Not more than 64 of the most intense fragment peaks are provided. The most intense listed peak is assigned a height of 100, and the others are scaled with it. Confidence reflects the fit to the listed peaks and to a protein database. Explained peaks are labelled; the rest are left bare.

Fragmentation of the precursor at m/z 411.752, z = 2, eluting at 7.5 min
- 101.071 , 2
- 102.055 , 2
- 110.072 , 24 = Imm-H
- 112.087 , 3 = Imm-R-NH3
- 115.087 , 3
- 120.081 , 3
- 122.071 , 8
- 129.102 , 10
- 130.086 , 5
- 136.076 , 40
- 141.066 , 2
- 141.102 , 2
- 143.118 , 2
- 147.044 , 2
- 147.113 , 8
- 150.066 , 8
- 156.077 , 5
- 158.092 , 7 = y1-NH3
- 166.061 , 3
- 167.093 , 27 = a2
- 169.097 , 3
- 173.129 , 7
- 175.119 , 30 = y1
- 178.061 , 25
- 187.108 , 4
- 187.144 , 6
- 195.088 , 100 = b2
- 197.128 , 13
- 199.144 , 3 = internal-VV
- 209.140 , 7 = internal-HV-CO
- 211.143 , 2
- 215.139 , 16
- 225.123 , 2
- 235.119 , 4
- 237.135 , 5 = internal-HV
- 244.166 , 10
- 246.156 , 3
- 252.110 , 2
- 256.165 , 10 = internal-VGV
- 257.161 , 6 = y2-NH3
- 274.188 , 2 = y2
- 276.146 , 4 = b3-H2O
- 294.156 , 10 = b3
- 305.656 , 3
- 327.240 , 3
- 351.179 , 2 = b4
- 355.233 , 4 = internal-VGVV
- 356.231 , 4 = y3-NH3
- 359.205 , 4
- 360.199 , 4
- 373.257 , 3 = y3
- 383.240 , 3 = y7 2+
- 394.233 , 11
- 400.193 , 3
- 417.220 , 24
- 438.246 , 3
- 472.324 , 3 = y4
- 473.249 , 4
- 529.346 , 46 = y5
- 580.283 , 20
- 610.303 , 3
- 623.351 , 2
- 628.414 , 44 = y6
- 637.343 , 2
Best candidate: GHVGVVVR
Chance of being right: 99%
Calculated mass: 821.4872 Da
Explained intensity: 55%
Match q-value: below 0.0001
Taxon: Chlamydomonas reinhardtii
Neutral mass: 821.489 Da
Order not fixed by the main ion series: none

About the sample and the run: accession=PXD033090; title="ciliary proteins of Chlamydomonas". Sample organism: Chlamydomonas reinhardtii. Conditions of this sample: strain: 21gr (CC-1690, mt+); genotype: wild type; material: cilia. Peptides were generated by digestion with trypsin. Tandem mass spectra were obtained on Q Exactive HF by means of HCD fragmentation.